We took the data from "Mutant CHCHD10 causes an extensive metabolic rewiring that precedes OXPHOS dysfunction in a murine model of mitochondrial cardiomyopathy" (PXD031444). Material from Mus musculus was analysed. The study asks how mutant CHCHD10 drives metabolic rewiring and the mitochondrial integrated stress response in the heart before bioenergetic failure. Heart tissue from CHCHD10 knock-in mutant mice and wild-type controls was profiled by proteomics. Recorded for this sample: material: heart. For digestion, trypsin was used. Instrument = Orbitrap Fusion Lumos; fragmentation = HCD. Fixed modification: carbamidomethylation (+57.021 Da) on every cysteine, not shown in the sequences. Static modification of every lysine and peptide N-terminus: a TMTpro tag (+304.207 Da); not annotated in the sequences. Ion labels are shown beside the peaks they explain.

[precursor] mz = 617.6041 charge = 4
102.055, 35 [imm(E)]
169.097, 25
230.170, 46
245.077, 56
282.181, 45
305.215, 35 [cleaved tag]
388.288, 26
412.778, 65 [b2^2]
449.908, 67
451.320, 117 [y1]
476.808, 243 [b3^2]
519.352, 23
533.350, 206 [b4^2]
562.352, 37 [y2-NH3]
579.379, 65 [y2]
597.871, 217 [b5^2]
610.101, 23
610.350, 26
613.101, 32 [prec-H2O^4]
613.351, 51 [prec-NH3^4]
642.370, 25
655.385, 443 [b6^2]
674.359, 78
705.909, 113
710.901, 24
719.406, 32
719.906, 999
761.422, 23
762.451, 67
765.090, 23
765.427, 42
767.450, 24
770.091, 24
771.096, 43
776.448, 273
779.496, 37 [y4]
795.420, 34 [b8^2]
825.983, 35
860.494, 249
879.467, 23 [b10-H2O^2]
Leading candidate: SKQLEDELVSLQK with a calcium ion in place of two protons (+37.947 Da); the site is not settled
Conf.: probable, 90%
Taxon: Mus musculus